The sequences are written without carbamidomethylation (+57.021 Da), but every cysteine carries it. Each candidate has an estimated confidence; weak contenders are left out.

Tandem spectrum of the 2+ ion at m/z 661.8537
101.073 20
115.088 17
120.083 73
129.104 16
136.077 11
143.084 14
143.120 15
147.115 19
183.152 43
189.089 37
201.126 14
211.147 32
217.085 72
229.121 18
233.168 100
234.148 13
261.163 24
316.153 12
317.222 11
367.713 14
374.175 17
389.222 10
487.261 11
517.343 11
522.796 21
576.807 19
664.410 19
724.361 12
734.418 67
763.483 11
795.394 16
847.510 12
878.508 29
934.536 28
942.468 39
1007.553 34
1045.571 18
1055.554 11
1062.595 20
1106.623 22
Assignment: SEVEDVFSLGLK (prob. 0.99)
Modified residues: none
Chemical formula: C59H95N13O21
Calculated monoisotopic mass: 1321.6765 Da
Backbone bonds with an ion: 8 of 11
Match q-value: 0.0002
Source protein: Threonylcarbamoyl-AMP synthase (RAK27_01250, A0AAW9JRR7)
Protein positions: 277-288
Species: Carnobacterium maltaromaticum
Precursor neutral mass: 1321.693 Da
Labelled peaks:
120.08 Imm-F
217.09 b2
189.09 a2
1007.55 y9
878.51 y8
1106.62 y10
664.41 y6
147.12 y1
129.10 y1-H2O
316.15 b3
763.48 y7
317.22 y3
517.34 y5
Probably mixed in: GIPLFAGDYLEK, 2+, precursor 661.87. Ions: y6 724.36, y7 795.39, y8 942.47, y9 1055.55

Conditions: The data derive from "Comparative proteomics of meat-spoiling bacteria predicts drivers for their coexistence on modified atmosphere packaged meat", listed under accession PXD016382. Peptides were produced with trypsin as the protease. Which instrument and fragmentation? Q Exactive HF-X and HCD.